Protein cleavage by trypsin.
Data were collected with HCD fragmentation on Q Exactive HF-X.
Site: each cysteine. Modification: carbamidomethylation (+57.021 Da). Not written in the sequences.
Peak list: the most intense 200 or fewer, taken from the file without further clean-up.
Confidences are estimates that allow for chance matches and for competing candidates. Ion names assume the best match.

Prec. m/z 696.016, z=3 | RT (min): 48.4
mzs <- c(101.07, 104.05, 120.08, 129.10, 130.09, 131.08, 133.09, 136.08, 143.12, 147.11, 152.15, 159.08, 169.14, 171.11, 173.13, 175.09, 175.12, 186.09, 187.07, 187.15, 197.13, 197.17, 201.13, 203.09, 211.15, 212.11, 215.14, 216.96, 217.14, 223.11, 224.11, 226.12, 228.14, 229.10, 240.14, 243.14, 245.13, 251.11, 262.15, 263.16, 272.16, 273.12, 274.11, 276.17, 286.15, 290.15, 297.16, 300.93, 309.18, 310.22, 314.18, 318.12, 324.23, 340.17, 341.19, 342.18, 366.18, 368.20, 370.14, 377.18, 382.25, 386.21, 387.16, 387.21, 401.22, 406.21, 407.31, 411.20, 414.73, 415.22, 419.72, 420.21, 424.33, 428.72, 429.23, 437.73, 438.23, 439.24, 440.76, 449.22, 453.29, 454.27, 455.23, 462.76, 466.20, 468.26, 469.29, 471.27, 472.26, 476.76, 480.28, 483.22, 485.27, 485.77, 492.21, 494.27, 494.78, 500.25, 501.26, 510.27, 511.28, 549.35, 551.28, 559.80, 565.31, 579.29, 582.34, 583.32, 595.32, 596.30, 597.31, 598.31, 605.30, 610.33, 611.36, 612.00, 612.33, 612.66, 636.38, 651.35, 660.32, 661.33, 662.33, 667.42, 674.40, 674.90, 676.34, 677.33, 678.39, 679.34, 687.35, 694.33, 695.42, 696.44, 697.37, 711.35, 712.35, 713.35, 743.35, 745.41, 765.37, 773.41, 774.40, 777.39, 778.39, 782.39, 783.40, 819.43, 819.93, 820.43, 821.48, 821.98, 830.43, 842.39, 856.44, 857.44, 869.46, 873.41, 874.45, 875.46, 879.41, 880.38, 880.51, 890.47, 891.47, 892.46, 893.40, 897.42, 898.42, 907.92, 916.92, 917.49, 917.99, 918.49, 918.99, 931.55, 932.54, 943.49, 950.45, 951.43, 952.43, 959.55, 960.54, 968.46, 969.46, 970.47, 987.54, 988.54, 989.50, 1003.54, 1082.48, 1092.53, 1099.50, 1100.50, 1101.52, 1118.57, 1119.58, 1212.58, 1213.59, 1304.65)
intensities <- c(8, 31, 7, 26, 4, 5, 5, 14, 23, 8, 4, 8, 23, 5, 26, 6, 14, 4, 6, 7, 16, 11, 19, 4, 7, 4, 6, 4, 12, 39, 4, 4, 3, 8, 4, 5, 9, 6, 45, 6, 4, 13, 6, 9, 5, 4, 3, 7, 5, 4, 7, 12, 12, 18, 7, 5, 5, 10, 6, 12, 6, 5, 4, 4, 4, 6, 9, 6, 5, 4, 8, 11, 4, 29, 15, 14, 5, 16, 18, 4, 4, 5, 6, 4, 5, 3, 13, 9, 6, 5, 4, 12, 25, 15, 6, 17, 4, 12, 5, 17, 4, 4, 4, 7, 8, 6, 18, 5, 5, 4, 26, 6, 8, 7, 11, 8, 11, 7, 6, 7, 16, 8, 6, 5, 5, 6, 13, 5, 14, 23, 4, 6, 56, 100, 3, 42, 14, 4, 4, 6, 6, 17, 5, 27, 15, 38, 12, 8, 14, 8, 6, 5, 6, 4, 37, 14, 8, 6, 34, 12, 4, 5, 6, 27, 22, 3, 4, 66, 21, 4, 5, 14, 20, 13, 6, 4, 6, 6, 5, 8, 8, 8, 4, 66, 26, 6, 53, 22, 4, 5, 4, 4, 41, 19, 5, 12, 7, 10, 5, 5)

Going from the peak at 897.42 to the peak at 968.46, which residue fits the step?
That is a gap of 71.04, so it matches alanine (A) (residue mass 71.04).

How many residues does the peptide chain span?
The peptide is 18 residues long.

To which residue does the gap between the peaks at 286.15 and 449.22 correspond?
The residue matching the gap of 163.07 is tyrosine (Y), residue mass 163.06.

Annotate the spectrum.
175.12 (y1 +R), 276.17 (y2 +T), 439.24 (y3 +Y), 510.27 (y4 +A), 597.31 (y5 +S), 711.35 (y6 +N), 782.39 (y7 +A), 897.42 (y8 +D), 968.46 (y9 +A), 1099.50 (y10 +M), 1212.58 (y11 +L), 286.15 (b2 +ER), 449.22 (b3 +Y), 660.32 (b5 +PN), 773.41 (b6 +L), 874.45 (b7 +T), 437.73 (b7++), 987.54 (b8 +L), 494.27 (b8++), 1118.57 (b9 +M), 559.80 (b9++), 595.32 (b10++ +A), 1304.65 (b11 +D), 290.15 (y5-H2O++), 694.33 (y6-NH3), 879.41 (y8-H2O), 880.38 (y8-NH3), 950.45 (y9-H2O), 951.43 (y9-NH3), 1082.48 (y10-NH3), 856.44 (b7-H2O), 428.72 (b7-H2O++), 485.27 (b8-H2O++), 551.28 (b9-NH3++), 679.34 (b12-H2O++), 745.41 (a6), 959.55 (a8), 131.08 (internal SA-CO), 159.08 (internal SA), 175.09 (internal MA-CO), 186.09 (internal AN), 187.07 (internal AD), 187.15 (internal LT-CO), 197.13 (internal LT-H2O), 203.09 (internal MA), 212.11 (internal PN), 215.14 (internal LT), 217.14 (internal LM-CO), 228.14 (internal NL), 245.13 (internal LM), 273.12 (internal ANS), 318.12 (internal MAD), 104.05 (imm(M)), 136.08 (imm(Y)), 429.23 (b7-H2O++ iso1), 438.23 (b7++ iso1), 485.77 (b8-H2O++ iso1), 494.78 (b8++ iso1), 511.28 (y4 iso1), 661.33 (b5 iso1), 662.33 (b5 iso2), 712.35 (y6 iso1), 713.35 (y6 iso2), 774.40 (b6 iso1), 857.44 (b7-H2O iso1), 875.46 (b7 iso1), 898.42 (y8 iso1), 952.43 (y9-NH3 iso1), 960.54 (a8 iso1), 969.46 (y9 iso1), 988.54 (b8 iso1), 1100.50 (y10 iso1), 1119.58 (b9 iso1), 1213.59 (y11 iso1)

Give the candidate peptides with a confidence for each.
ERYPNLTLMADANSAYTR
Certainty: almost certain, 99%
Next best: none found